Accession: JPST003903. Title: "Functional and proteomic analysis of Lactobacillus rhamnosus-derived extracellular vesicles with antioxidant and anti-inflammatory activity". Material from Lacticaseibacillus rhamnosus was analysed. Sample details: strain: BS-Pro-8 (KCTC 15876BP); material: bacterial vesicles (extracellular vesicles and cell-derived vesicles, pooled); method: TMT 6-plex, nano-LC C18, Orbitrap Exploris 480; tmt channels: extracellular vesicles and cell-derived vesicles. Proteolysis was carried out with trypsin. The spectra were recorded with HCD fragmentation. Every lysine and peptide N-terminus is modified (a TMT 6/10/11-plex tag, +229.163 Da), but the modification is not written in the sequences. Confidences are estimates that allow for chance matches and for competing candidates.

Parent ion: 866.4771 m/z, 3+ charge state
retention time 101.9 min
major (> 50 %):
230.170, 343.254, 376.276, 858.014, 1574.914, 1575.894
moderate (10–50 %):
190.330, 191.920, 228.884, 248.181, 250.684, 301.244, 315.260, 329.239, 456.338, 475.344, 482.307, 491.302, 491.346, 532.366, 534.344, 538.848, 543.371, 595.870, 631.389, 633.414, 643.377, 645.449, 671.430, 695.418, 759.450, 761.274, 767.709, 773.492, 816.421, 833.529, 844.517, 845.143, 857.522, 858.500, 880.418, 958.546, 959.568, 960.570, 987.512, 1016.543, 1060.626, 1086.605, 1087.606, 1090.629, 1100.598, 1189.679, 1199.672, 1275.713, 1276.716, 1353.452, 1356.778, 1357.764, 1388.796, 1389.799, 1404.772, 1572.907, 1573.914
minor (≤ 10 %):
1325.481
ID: KGGYVLGGAQQTVSAM(+15.99)LASER - high
Mods: oxidation on M16
Elemental formula: C106[13C]8H191N29[15N]2O35S
Calculated mass: 2596.4049 Da
Matched intensity: 15%
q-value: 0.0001
Source protein: GntR family transcriptional regulator (BWR10_08855, A0A0E3CNJ0)
Protein positions: 167-187
Stretches of unproven order: K1-V5, T12-V13, S14-R21
Ions assigned:
230.170,intact tag
482.307,b5²⁺
538.848,b6²⁺
595.870,b8²⁺
631.389,b9²⁺
695.418,b10²⁺
759.450,b11²⁺
816.421,y8-CH4SO
845.143,p-CH4SO³⁺
880.418,y8
1016.543,y10-CH4SO
Likely co-fragmented peptide: LISQTGEQLGVK [z=2] - y1 376.276, b2 456.338, y2 475.344, y3 532.366, b3 543.371, y4 645.449, b4 671.430, b7 958.546, y7 959.568, y8 1060.626, b8 1086.605, y10 1275.713, y11 1388.796